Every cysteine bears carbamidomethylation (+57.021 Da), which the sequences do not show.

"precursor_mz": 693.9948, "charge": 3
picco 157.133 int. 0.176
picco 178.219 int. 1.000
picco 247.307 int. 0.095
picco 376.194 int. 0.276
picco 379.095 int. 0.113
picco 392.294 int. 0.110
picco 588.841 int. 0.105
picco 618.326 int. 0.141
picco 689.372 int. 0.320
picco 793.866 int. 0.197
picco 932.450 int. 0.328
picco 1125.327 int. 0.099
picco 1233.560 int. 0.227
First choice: ALYEQNQSDVNEAK[GG]SGGR
Confidence: probable, 90%
Formula: C84H134N28O34
Precursor mass error: +0.4 ppm
Share of listed intensity explained: 52%
From protein: DNA replication complex GINS protein PSF1 (GINS1, Q14691)
Precursor neutral mass: 2078.963 Da
Interpreted peaks: a2 = 157.133; y4 = 376.194; y5 = 618.326; y6 = 689.372; y14-NH3++ = 793.866; y8 = 932.450; y11 = 1233.560

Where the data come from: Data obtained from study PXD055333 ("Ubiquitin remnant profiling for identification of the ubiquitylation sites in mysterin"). The specimen is from Homo sapiens. Sample conditions: strain: HEK293T; material: cells; genotype: mysterin wild type overexpression; extract: K-ε-GG ubiquitin remnant peptide enrichment. For digestion, trypsin was used. Instrument: Orbitrap Fusion Lumos, HCD.